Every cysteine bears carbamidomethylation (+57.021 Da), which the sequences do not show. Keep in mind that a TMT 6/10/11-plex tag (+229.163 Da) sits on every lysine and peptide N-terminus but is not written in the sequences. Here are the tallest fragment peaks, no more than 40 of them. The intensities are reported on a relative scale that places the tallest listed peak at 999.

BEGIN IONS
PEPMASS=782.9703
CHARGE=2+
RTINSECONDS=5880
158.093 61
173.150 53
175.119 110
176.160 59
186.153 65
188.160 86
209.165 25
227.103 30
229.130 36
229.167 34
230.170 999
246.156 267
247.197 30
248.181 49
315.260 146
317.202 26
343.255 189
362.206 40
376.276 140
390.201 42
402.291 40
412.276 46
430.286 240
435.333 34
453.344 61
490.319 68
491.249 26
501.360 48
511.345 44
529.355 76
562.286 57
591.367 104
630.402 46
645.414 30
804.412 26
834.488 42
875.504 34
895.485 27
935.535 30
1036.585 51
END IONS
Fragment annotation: 376.276 y1; 490.319 y2; 591.367 y3; 834.488 y6; 935.535 y7; 1036.585 y8; 343.255 b1; 430.286 b2; 529.355 b3; 630.402 b4; 875.504 b7; 412.276 b2-18; 511.345 b3-18; 315.260 a1; 402.291 a2; 501.360 a3; 230.170 whole tag
Sequence: LSVTTGSVTNK
Chance of being right: 99%
Competing matches: nothing close
Modifications: only the fixed ones
Molecular formula: C62[13C]8H123N15[15N]2O22
Calculated monoisotopic mass: 1563.9238 Da
Cleavages seen: 9 of 10

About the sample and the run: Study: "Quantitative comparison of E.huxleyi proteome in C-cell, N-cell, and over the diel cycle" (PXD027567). Source species: Emiliania huxleyi. The peptides come from proteins digested with trypsin. The fragmentation method was HCD, and the measurements were made on Q Exactive HF.